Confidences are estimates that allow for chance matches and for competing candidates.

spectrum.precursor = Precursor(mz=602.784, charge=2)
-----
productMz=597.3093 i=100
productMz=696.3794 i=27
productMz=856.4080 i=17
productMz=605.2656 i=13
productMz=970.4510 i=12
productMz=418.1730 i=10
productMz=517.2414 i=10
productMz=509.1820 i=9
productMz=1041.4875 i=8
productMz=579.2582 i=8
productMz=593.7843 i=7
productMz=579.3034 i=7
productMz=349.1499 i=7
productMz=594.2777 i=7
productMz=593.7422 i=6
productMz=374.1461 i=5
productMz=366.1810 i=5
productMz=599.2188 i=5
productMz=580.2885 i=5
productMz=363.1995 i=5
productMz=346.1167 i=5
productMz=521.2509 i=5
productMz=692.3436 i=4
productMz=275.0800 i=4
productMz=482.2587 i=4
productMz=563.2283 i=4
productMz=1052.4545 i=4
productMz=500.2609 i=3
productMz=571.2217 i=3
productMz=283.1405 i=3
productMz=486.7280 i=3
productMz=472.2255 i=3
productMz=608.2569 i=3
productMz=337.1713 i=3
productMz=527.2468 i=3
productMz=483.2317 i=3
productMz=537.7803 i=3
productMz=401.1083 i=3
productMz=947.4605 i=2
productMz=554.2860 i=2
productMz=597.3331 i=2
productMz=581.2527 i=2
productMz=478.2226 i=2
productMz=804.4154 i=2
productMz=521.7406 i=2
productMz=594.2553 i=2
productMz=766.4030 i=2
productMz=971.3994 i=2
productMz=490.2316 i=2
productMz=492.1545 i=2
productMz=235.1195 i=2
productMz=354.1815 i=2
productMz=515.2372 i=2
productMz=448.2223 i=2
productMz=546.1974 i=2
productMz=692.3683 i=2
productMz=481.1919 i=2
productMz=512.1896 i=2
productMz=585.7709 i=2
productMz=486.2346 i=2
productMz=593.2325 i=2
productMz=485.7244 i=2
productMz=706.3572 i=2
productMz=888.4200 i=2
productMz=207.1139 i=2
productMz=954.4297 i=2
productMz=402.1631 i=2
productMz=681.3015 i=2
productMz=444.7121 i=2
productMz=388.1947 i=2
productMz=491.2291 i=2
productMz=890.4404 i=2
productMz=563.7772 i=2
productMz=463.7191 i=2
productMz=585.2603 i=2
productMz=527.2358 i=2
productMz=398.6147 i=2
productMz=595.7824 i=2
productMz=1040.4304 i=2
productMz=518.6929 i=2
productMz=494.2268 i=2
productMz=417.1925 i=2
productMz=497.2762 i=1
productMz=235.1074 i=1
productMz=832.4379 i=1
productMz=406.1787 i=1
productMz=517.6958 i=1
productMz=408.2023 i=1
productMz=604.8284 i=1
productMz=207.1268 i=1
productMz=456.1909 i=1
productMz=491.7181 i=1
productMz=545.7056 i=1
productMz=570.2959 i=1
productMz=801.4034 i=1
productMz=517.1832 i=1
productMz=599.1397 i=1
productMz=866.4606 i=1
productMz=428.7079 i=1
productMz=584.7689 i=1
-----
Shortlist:
#1 YANC(cam)VPHTSR, probability 99%
Modifications: carbamidomethylation on C4 | Elemental formula: C50H77N17O16S | Calculated mass: 1203.5455 Da | Share of listed intensity explained: 53% | Bond coverage: 7 of 9 | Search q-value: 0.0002 | Order taken from the database: T8-R10
Assigned peaks: a2 = 207.1139, b2 = 235.1074, internal PH = 235.1195, internal NC(cam) = 275.0800, internal ANC(cam) = 346.1167, b3 = 349.1499, y3 = 363.1995, internal NC(cam)V = 374.1461, y7^2 = 428.7079, y4-17 = 483.2317, y8^2 = 485.7244, b4-17 = 492.1545, y4 = 500.2609, b4 = 509.1820, y9^2 = 521.2509, y5-18 = 579.3034, y5-17 = 580.2885, y5 = 597.3093, y6 = 696.3794, y7 = 856.4080, y8 = 970.4510, y9 = 1041.4875

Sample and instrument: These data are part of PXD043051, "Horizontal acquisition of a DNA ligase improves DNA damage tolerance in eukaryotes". Organism of origin: Adineta vaga. Conditions of this sample: material: whole animal soluble protein extract. The sample was digested using trypsin. The instrument was timsTOF Pro.